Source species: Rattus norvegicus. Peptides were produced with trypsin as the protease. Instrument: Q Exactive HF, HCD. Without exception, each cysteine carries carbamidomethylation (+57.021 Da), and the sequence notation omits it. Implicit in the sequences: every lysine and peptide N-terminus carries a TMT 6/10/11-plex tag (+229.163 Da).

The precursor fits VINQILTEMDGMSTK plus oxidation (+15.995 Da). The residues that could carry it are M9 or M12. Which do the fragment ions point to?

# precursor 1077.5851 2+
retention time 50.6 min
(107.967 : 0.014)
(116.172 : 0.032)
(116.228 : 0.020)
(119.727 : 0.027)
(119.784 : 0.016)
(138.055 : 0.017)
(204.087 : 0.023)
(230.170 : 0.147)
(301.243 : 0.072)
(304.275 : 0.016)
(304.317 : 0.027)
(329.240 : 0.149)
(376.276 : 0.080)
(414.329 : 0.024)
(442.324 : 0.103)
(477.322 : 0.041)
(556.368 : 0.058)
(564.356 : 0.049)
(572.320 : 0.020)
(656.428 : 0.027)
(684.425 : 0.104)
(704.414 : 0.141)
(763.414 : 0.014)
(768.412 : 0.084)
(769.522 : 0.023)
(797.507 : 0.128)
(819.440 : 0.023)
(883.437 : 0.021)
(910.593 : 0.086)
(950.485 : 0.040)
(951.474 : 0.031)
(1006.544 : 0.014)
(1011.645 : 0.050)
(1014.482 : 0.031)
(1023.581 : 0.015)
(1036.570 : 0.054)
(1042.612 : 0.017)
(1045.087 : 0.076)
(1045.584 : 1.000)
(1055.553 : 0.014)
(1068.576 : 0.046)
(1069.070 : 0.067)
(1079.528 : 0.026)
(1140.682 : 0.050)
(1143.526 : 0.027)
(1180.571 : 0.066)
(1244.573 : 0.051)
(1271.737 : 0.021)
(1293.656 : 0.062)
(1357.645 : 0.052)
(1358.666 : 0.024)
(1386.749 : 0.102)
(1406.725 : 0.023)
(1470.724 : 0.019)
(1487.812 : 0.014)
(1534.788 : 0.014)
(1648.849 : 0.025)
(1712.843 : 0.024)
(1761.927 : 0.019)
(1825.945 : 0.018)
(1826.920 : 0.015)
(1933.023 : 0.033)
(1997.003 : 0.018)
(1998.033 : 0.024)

Supporting ion data: y5 at 768.412, y6 at 883.437 and b10 at 1386.749. Fit: M12, not M9. The location is M12: VINQILTEMDGM[+15.9949]STK.

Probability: 99%
Labelled peaks: tag ion = 230.170 | a1 = 301.243 | b1 = 329.240 | y1 = 376.276 | a2 = 414.329 | b2 = 442.324 | y2 = 477.322 | b3 = 556.368 | y3 = 564.356 | a4 = 656.428 | b4 = 684.425 | y5-CH4SO = 704.414 | y5 = 768.412 | b5 = 797.507 | y6-CH4SO = 819.440 | y6 = 883.437 | b6 = 910.593 | y7-CH4SO = 950.485 | b7 = 1011.645 | y7 = 1014.482 | p-CH4SO²⁺ = 1045.584 | p-H2O²⁺ = 1068.576 | p-NH3²⁺ = 1069.070 | y8-CH4SO = 1079.528 | b8 = 1140.682 | y8 = 1143.526 | y9-CH4SO = 1180.571 | y9 = 1244.573 | b9 = 1271.737 | y10-CH4SO = 1293.656 | y10 = 1357.645 | b10 = 1386.749 | y11 = 1470.724 | y13-CH4SO = 1648.849 | y13 = 1712.843 | y14-CH4SO = 1761.927 | y14 = 1825.945